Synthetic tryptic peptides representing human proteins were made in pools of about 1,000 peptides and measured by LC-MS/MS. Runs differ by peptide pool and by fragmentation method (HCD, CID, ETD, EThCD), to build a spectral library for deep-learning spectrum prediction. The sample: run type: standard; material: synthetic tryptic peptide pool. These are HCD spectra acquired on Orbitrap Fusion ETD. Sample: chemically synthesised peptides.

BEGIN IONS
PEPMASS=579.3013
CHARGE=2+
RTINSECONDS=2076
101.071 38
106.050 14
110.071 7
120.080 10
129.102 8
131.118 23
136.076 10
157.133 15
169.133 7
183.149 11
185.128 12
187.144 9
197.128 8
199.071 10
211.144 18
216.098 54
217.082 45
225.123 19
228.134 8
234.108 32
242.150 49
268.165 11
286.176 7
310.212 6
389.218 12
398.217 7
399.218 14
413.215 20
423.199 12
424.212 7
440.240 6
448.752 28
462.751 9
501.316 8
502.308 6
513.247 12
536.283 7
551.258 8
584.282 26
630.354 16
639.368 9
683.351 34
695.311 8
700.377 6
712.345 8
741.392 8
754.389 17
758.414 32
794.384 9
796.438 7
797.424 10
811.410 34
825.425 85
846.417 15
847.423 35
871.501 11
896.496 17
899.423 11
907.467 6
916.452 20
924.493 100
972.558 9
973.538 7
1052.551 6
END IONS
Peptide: LQFLHDAVQS
Conf.: very high
Modified residues: none; Elemental formula: C52H80N14O16; Bonds covered: 6 of 9; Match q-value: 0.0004; Neutral mass: 1156.588 Da; Specificity: one end was not made by the enzyme; Stretches of unproven order: L1-Q2, L4-D6
Peak identities:
  101.071 immonium Q
  106.050 y1+
  110.071 immonium H
  120.080 immonium F
  216.098 y2-H2O+
  217.082 y2-NH3+
  225.123 b2-NH3+
  228.134 VQ internal
  234.108 y2+
  242.150 b2+
  389.218 b3+
  398.217 FLH internal
  413.215 b7++
  423.199 HDAV internal
  462.751 b8++
  513.247 FLHD internal
  754.389 b6+
  797.424 a7+
  825.425 b7+
  896.496 a8+
  899.423 y8-NH3+
  907.467 b8-NH3+
  916.452 y8+
  924.493 b8+
  1052.551 b9+